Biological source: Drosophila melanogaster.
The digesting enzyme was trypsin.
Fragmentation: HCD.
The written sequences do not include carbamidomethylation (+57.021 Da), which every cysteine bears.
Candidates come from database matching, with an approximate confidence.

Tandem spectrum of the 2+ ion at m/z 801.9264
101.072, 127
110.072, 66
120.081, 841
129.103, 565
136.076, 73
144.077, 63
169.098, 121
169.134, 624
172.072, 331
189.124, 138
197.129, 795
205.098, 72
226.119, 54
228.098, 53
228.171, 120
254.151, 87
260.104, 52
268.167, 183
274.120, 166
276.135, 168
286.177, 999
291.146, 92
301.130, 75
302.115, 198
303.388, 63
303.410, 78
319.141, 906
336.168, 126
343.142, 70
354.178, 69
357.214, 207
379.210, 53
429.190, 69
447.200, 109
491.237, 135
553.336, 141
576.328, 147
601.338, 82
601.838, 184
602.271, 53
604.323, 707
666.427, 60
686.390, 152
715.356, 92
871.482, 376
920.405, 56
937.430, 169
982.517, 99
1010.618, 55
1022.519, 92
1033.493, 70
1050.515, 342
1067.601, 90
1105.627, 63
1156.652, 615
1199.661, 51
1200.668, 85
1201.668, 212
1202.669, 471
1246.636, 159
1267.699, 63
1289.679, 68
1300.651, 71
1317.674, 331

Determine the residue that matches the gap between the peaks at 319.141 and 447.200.
gap=128.059; residue=glutamine (Q); residue mass=128.059

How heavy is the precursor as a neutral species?
The m/z less the proton mass (1.00728), all multiplied by 2, is 1601.838 Da.

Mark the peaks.
189.124: y2 +VA, 286.177: y3 +P, 357.214: y4 +A, 553.336: y6 +PV, 666.427: y7 +L, 1156.652: y12, 172.072: b2 +NG, 319.141: b3 +F, 447.200: b4 +Q, 937.430: b9, 1050.515: b10 +L, 1246.636: b12 +PV, 1317.674: b13 +A, 268.167: y3-H2O, 301.130: b3-H2O, 302.115: b3-NH3, 429.190: b4-H2O, 920.405: b9-NH3, 1033.493: b10-NH3, 1300.651: b13-NH3, 144.077: a2, 291.146: a3, 1022.519: a10, 1289.679: a13, 169.098: internal-AP, 169.134: internal-PV-CO, 197.129: internal-PV, 205.098: internal-GF, 226.119: internal-QP, 276.135: internal-FQ, 354.178: internal-QPQ, 379.210: internal-GAHL, 491.237: internal-PQGAH, 604.323: internal-PQGAHL, 101.072: immonium Q, 110.072: immonium H, 120.081: immonium F

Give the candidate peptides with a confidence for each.
NGFQPQGAHLPVAPVA, confident